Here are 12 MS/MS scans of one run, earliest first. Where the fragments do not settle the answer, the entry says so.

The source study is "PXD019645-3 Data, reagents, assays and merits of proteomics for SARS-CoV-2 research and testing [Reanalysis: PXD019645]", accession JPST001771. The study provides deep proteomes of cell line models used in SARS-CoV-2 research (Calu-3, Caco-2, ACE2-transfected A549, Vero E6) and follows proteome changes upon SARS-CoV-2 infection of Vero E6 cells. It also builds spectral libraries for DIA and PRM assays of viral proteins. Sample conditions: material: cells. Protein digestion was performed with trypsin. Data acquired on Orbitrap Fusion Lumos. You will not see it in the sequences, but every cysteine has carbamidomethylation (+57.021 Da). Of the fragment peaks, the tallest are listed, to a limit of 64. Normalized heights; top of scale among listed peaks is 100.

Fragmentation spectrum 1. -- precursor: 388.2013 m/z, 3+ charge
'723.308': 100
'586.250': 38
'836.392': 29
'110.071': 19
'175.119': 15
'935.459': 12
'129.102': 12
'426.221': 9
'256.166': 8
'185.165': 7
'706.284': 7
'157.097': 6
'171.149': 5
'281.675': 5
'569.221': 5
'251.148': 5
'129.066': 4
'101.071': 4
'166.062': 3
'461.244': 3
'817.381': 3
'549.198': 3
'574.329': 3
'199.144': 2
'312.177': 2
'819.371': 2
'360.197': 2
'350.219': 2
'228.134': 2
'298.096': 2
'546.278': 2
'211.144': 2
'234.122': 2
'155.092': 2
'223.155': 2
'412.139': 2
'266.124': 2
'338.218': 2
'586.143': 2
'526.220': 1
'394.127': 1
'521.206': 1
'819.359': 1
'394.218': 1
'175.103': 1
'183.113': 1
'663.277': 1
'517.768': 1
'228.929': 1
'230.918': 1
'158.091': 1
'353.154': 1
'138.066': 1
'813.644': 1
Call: AGVVIHCNHR (prob. 99%)
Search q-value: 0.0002
Peak annotations:
ion	m/z
y1	175.12
y2	312.18
y3	426.22
y4	586.25
y5	723.31
y6	836.39
y7	935.46
y8^2	517.77
y9^2	546.28
b2	129.07
b3	228.13
y1-NH3	158.09
y4-NH3	569.22
y5-NH3	706.28
y6-NH3	819.37
a2	101.07
int. GV-CO	129.10
int. GV	157.10
int. VV-CO	171.15
int. VV	199.14
int. IH-CO	223.16
int. IH	251.15
int. GVV	256.17
int. HC	298.10
int. VIH	350.22
int. HCN	412.14
int. HCNH	549.20
Imm-H	110.07

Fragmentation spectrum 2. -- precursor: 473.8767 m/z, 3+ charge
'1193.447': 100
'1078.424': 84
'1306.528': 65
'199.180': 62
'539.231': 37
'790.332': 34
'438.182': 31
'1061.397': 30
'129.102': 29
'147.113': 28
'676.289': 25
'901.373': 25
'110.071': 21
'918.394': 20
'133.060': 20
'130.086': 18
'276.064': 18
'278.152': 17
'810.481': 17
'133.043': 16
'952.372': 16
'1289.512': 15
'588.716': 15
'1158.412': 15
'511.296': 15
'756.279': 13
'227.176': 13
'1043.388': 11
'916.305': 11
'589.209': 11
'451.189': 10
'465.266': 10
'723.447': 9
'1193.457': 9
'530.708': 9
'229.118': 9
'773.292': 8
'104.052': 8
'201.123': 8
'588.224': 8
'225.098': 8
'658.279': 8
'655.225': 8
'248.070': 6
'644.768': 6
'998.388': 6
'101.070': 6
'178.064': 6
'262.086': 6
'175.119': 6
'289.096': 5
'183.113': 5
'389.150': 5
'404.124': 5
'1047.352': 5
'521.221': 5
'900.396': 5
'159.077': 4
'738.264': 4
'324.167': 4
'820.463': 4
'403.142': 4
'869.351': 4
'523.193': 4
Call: ILDCQNHTCMK (prob. 99%)
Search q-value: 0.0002
Peak annotations:
ion	m/z
y1	147.11
y2	278.15
y3	438.18
y4	539.23
y5	676.29
y6	790.33
y7	918.39
y8	1078.42
y9	1193.45
y10	1306.53
b2	227.18
y1-H2O	129.10
y1-NH3	130.09
y4-H2O	521.22
y5-H2O	658.28
y7-NH3^2	451.19
y8-NH3	1061.40
y8-H2O^2	530.71
y9-H2O^2	588.22
y9-NH3^2	588.72
y10-NH3	1289.51
y10-H2O^2	644.77
a2	199.18
int. LD-CO	201.12
int. LD	229.12
int. DC-CO	248.07
int. TC	262.09
int. DC	276.06
int. CQ	289.10
int. LDC	389.15
int. CQN	403.14
int. DCQ	404.12
Imm-Q	101.07
Imm-M	104.05
Imm-H	110.07
Imm-C(cam)	133.04

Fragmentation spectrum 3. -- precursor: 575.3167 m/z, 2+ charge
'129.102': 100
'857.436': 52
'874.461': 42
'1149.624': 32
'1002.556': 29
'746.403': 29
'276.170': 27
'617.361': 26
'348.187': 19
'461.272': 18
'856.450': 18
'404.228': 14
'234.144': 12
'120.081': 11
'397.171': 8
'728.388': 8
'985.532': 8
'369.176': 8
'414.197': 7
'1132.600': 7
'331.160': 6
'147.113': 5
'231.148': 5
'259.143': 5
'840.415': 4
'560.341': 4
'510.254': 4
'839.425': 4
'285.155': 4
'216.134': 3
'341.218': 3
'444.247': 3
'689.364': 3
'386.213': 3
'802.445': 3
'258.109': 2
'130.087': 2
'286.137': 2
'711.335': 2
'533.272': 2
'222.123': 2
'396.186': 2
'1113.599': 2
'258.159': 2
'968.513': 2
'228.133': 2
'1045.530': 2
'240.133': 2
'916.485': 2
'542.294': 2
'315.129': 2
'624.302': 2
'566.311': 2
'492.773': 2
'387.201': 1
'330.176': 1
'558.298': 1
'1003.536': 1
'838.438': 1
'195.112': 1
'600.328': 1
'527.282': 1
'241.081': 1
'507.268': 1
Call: FKQEGVLNSK (prob. 99%)
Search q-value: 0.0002
Peak annotations:
ion	m/z
y1	147.11
y2	234.14
y3	348.19
y4	461.27
y5	560.34
y6	617.36
y7	746.40
y8	874.46
y9	1002.56
b2	276.17
b3	404.23
b4	533.27
b6	689.36
b7	802.45
b8	916.49
y1-H2O	129.10
y1-NH3	130.09
y2-H2O	216.13
y3-H2O	330.18
y3-NH3	331.16
y4-NH3	444.25
y6-NH3	600.33
y7-H2O	728.39
y8-H2O	856.45
y8-NH3	857.44
y9-NH3	985.53
y9-H2O^2	492.77
b2-H2O	258.16
b2-NH3	259.14
b3-NH3	387.20
precursor-H2O^2	566.31
precursor	1149.62
int. LN	228.13
int. QE	258.11
int. QEG	315.13
int. QEGV	414.20
Imm-F	120.08

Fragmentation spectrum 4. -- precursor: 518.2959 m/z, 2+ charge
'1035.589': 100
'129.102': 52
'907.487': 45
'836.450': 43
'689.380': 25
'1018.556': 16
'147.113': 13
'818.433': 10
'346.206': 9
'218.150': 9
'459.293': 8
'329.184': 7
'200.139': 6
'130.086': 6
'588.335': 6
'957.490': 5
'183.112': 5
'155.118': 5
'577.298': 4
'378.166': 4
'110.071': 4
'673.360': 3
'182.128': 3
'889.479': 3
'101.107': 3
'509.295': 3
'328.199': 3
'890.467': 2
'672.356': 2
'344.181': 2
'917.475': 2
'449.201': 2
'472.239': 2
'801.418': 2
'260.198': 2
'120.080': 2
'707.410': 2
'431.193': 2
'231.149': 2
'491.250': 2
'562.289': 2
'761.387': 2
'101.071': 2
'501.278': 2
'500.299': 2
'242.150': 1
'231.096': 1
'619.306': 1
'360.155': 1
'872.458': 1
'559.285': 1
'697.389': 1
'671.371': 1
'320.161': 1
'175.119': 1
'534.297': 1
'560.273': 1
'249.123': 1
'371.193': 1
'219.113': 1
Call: KAFTELQAK (prob. 99%)
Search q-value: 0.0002
Peak annotations:
ion	m/z
y1	147.11
y2	218.15
y3	346.21
y4	459.29
y5	588.34
y6	689.38
y7	836.45
y8	907.49
b2	200.14
b5	577.30
b7	818.43
b8	889.48
y1-H2O	129.10
y1-NH3	130.09
y3-H2O	328.20
y3-NH3	329.18
y6-H2O	671.37
y6-NH3	672.36
y8-NH3	890.47
b2-H2O	182.13
b2-NH3	183.11
b5-H2O	559.29
b5-NH3	560.27
b6-NH3	673.36
b7-NH3	801.42
b8-NH3	872.46
a1	101.11
precursor-H2O^2	509.30
precursor	1035.59
int. AF	219.11
int. TE	231.10
int. LQ	242.15
int. FT	249.12
int. AFT	320.16
int. TEL	344.18
int. FTE-H2O	360.16
int. ELQ	371.19
int. FTE	378.17
int. AFTE	449.20
int. TELQ	472.24
int. FTEL	491.25
Imm-Q	101.07
Imm-F	120.08

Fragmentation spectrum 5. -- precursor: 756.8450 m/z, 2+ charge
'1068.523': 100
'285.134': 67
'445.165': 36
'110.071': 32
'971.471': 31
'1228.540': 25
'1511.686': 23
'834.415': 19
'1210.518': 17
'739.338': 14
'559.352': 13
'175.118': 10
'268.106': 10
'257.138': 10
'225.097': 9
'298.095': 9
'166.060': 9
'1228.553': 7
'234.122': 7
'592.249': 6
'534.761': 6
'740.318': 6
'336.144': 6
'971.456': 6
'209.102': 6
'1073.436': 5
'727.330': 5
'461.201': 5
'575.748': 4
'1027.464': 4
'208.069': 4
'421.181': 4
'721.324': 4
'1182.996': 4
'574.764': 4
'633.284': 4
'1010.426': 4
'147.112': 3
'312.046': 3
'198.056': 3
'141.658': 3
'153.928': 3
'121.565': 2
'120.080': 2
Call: FHCPHCDTVIAR (prob. 99%)
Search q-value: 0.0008
Peak annotations:
ion	m/z
y1	175.12
y5	559.35
y7	834.42
y8	971.47
y9	1068.52
y9^2	534.76
y10	1228.55
b2	285.13
b3	445.17
a2	257.14
int. HC	298.10
Imm-H	110.07
Imm-F	120.08

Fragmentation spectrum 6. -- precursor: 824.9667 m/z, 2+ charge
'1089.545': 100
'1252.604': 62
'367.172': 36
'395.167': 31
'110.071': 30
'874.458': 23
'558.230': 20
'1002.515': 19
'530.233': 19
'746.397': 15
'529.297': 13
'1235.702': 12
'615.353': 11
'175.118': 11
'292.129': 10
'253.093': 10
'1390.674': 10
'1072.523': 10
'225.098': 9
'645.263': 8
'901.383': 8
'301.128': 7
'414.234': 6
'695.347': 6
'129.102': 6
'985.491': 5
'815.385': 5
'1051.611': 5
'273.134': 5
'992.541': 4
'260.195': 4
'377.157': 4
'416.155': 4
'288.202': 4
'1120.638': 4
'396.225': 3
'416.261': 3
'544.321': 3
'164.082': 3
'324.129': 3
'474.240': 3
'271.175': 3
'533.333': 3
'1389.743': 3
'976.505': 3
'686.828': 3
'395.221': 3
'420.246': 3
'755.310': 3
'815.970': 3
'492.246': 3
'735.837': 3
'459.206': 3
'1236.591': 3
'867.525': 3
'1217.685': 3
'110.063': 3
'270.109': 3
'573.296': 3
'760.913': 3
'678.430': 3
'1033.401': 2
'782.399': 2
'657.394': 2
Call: KGVEPSPSPIKPGDIK (prob. 90%)
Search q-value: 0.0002
Peak annotations:
ion	m/z
y2	260.20
y5	529.30
y6	657.39
y8	867.53
y10	1051.61
y12	1235.70
y15^2	760.91
b4	414.23
b8	782.40
b10	992.54
b11	1120.64
b12	1217.69
b14	1389.74
y1-H2O	129.10
b4-H2O	396.23
precursor-H2O^2	815.97
Likely co-fragmented peptide: AADHYSQQMAQQLR, 2+, precursor 823.89. Ions: y1 175.12, y2 288.20, b4 395.17, y3 416.26, y4 544.32, b5 558.23, y5 615.35, b6 645.26, y6 746.40, y7 874.46, b8 901.38, y8 1002.52, y9 1089.55, y10 1252.60

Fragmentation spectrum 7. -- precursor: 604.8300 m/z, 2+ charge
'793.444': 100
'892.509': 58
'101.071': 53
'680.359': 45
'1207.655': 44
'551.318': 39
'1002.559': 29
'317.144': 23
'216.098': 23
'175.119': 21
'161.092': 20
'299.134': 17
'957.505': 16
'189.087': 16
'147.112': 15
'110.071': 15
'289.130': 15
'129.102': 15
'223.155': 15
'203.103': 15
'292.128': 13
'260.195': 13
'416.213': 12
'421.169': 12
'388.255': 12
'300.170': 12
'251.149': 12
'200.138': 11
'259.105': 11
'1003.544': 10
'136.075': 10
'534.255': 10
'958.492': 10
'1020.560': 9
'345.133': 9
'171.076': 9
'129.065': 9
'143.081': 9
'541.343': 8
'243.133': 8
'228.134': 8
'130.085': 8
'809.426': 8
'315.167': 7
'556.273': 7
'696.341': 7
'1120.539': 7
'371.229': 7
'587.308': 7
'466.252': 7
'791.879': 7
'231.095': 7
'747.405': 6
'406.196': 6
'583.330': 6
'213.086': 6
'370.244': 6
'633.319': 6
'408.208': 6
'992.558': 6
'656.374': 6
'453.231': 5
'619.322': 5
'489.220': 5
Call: TSQEYVQILK (prob. 75%) / TSQEYVIQLK (prob. 15%)
The order of two neighbouring residues is in doubt.
Peak annotations under the best match:
ion	m/z
y1	147.11
y2	260.20
y7	892.51
y8	1020.56
b2	189.09
b3	317.14
y1-H2O	129.10
y1-NH3	130.09
y8-H2O	1002.56
y8-NH3	1003.54
b2-H2O	171.08
b3-H2O	299.13
a2	161.09
int. QEY	421.17
Imm-Q	101.07
Imm-Y	136.08

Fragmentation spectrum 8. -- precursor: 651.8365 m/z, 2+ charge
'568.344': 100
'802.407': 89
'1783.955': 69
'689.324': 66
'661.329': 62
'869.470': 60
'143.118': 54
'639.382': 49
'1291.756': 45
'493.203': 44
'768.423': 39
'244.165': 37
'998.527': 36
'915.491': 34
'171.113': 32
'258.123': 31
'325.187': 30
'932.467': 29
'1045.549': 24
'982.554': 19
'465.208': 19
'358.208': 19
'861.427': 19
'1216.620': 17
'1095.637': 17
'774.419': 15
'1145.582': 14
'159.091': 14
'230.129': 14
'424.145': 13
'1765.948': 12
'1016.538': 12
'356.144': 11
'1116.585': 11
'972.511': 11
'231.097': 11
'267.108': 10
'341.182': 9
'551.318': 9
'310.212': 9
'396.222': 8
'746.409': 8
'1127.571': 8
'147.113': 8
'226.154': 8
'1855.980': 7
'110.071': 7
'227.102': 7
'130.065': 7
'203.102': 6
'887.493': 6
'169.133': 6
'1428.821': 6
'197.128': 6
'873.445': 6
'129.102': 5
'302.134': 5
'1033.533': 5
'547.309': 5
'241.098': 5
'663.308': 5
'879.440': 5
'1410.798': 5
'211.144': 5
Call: WAIADAQSAIEK (prob. 90%)
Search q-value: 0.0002
Peak annotations:
ion	m/z
y1	147.11
y5	547.31
y7	746.41
y8	861.43
y9	932.47
y10	1045.55
y11	1116.59
b2	258.12
y1-H2O	129.10
a2	230.13
Imm-W	159.09

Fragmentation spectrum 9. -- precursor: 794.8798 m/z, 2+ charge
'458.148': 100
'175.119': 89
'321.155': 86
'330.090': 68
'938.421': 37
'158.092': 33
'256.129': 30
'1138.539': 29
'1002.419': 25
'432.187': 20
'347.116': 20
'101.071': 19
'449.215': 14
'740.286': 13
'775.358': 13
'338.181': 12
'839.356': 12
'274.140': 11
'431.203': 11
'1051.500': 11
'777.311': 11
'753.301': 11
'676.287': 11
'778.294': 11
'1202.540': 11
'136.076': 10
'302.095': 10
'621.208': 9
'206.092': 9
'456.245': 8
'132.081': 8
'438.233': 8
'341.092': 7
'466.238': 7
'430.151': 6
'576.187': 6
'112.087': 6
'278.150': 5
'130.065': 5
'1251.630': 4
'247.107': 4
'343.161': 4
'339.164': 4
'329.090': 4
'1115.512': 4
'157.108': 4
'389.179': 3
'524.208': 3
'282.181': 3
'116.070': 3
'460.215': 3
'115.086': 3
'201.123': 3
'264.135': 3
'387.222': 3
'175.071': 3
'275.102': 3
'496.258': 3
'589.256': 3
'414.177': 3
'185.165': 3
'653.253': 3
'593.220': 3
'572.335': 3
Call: SSVISIYVSESM(+15.99)DR (prob. 99%)
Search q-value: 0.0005
Peak annotations:
ion	m/z
y1	175.12
y4	524.21
y5	653.25
y6	740.29
y7	839.36
y8	1002.42
y9	1115.51
y10	1202.54
b2	175.07
b3	274.14
b4	387.22
y1-H2O	157.11
y1-NH3	158.09
y4-CH4SO	460.22
y5-CH4SO	589.26
y6-CH4SO	676.29
y7-CH4SO	775.36
y8-CH4SO	938.42
y9-CH4SO	1051.50
y10-CH4SO	1138.54
b3-H2O	256.13
b5-H2O	456.25
Imm-R-NH3	112.09
Imm-Y	136.08

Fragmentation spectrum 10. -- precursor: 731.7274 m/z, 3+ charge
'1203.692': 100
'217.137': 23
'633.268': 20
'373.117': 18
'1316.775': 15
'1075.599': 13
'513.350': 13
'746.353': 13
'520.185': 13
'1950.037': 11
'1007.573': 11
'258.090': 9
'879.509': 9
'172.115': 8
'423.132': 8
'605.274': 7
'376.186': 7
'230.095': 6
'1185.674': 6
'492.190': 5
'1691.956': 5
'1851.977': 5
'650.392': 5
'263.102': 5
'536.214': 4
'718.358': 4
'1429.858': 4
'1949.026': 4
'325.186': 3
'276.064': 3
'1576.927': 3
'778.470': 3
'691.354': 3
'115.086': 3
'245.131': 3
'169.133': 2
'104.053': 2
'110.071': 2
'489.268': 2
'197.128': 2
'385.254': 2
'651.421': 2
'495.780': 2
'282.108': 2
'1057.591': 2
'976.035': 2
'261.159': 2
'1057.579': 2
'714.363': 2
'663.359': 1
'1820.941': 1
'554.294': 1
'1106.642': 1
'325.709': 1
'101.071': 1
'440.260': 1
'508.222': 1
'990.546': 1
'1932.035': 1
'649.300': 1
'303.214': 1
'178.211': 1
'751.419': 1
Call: MIPCDFLIPVQTQHPIRK (prob. 99%)
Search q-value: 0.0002
Peak annotations:
ion	m/z
y2	303.21
y4	513.35
y5^2	325.71
y6	778.47
y7	879.51
y7^2	440.26
y8	1007.57
y9	1106.64
y10	1203.69
y11	1316.78
y12	1429.86
y13	1576.93
y14	1691.96
y15	1851.98
y16	1949.03
b2	245.13
y8-NH3	990.55
y8-NH3^2	495.78
y10-H2O	1185.67
a2	217.14
int. PV-CO	169.13
int. PV	197.13
int. PC-CO	230.10
int. PC	258.09
int. FL	261.16
int. DF	263.10
int. CD	276.06
int. PVQ	325.19
int. PCD	373.12
int. DFL	376.19
int. CDF	423.13
int. DFLI	489.27
int. PCDF	520.19
int. CDFL	536.21
int. PVQTQ	554.29
int. PCDFL	633.27
int. PVQTQH	691.35
int. PCDFLI	746.35
Imm-Q	101.07
Imm-M	104.05
Imm-H	110.07

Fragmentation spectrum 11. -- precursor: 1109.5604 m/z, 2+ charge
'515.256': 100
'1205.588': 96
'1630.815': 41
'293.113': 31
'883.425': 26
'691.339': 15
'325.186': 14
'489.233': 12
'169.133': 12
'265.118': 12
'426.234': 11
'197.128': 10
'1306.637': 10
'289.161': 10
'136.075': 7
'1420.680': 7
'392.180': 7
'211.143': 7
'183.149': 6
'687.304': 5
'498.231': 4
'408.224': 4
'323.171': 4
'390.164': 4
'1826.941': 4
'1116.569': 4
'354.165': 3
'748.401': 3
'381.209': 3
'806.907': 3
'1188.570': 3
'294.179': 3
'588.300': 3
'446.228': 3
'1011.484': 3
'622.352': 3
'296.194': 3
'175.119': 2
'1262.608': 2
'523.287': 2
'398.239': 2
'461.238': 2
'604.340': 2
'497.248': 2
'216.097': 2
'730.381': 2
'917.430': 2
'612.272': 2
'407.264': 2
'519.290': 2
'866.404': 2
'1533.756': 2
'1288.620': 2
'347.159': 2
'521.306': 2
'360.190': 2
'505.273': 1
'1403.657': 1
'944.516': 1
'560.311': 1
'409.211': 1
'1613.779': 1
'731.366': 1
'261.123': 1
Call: YEVPVPLNTPPQPVGDPENR (prob. 99%)
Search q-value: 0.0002
Peak annotations:
ion	m/z
y1	175.12
y2	289.16
y4	515.26
y6	687.30
y8	883.43
y9	1011.48
y11	1205.59
y12	1306.64
y13	1420.68
y14	1533.76
y15	1630.82
y17	1826.94
b2	293.11
b3	392.18
b4	489.23
b5	588.30
y4-H2O	497.25
y4-NH3	498.23
y5-H2O	612.27
y8-NH3	866.40
y11-NH3	1188.57
y12-H2O	1288.62
y13-NH3	1403.66
y15-NH3	1613.78
y15-H2O^2	806.91
a2	265.12
a4	461.24
a5	560.31
int. VP-CO	169.13
int. PL-CO	183.15
int. VP	197.13
int. PL	211.14
int. NT	216.10
int. PVP	294.18
int. VPV	296.19
int. PPQ	323.17
int. PLN	325.19
int. PVPL	407.26
int. PLNT	426.23
int. PPQPV	519.29
int. PVPLN	521.31
int. PLNTP	523.29
int. PVPLNT	622.35
Imm-Y	136.08

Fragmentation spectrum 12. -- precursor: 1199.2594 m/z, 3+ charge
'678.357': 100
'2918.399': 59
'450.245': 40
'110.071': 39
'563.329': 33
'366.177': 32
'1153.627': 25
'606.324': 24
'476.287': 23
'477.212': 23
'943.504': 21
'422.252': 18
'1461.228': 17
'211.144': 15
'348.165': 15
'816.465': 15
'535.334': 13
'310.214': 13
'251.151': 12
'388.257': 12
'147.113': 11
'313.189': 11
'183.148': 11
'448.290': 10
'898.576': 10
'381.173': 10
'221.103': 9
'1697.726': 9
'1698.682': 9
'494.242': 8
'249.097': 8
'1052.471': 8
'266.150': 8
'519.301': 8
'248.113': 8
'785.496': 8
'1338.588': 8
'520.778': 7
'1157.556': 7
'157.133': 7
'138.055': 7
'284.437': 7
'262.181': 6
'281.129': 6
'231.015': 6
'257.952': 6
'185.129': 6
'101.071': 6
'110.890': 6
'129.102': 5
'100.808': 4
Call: ALQHLDPPAPLPLVIWHGMGDSCCNPLSMGAIK (prob. 90%)
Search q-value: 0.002
Peak annotations:
ion	m/z
y1	147.11
y4	388.26
y5	519.30
y6	606.32
y8	816.47
y16	1697.73
y27	2918.40
b2	185.13
b3	313.19
b4	450.25
b5	563.33
b6	678.36
b9	943.50
b10^2	520.78
b11	1153.63
y1-H2O	129.10
a2	157.13
a4	422.25
a5	535.33
int. PL-CO	183.15
int. PL	211.14
int. HL	251.15
int. PPA	266.15
int. PLV	310.21
int. HLD	366.18
int. PPAPL	476.29
Imm-Q	101.07
Imm-H	110.07